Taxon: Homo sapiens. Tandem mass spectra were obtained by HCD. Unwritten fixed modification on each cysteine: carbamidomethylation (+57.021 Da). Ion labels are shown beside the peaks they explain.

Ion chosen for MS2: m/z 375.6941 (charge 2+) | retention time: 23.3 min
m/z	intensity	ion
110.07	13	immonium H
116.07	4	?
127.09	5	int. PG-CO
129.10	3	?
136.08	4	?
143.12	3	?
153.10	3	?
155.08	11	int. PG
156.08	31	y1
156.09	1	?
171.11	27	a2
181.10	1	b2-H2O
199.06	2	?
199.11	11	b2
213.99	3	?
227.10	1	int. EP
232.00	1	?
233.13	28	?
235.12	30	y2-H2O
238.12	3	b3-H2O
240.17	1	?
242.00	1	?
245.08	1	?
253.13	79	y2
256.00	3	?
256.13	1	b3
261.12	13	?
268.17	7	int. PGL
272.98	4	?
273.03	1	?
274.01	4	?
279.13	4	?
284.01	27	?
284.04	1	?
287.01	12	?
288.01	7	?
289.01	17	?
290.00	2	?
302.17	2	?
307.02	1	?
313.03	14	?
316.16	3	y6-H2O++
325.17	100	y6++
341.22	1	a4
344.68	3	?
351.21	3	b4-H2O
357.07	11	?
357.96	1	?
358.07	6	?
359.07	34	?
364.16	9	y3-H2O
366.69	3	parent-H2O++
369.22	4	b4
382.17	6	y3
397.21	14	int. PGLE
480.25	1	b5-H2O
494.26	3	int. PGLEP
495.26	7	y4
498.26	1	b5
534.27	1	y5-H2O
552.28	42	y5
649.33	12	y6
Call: TPGLEPH
Match confidence: 99%
Competing matches: nothing close
Mods: none
Theoretical neutral mass: 749.3708 Da
Precursor error: +3.8 ppm
Explained intensity: 66%
Bond coverage: 6 of 6